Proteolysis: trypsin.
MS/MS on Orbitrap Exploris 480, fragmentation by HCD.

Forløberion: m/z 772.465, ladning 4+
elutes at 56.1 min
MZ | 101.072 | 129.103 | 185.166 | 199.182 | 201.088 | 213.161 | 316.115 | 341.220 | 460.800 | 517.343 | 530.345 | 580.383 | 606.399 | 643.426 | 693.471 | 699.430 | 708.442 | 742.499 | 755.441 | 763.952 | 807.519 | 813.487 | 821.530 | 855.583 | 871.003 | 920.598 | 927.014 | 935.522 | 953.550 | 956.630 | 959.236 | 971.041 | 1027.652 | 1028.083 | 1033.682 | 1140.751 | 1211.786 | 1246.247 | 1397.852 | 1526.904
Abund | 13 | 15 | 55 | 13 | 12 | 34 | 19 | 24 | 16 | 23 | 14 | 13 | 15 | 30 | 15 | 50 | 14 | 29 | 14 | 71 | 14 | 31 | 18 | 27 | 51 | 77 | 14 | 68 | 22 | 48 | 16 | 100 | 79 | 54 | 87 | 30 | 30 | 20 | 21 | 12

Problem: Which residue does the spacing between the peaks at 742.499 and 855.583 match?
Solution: The peaks are 113.084 apart, matching leucine or isoleucine (L/I) with residue mass 113.084.

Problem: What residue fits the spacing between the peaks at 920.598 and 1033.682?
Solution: The spacing of 113.084 matches leucine or isoleucine (L/I), whose residue mass is 113.084.

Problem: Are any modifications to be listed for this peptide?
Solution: No reportable modification.

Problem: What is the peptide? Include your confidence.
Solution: IVQAGKPLLIIAEDVEGEALATLVLNKLR (almost certain, 99%)

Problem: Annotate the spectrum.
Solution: y4 at 530.345, y5 at 643.426, y6 at 742.499, y7 at 855.583, y8 at 956.630, y10 at 1140.751, y11 at 1211.786, y11^2 at 606.399, y13 at 1397.852, y13^2 at 699.430, y14 at 1526.904, y14^2 at 763.952, y15^2 at 813.487, y16^2 at 871.003, y17^2 at 935.522, y18^2 at 971.041, b2 at 213.161, b3 at 341.220, b8 at 807.519, b9 at 920.598, b9^2 at 460.800, b10 at 1033.682, b10^2 at 517.343, y14-NH3^2 at 755.441, y17-NH3^2 at 927.014, a2 at 185.166, int(AE) at 201.088, int(AED) at 316.115, immonium Q at 101.072

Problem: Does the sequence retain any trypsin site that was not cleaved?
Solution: The number of missed sites is 1: after K27.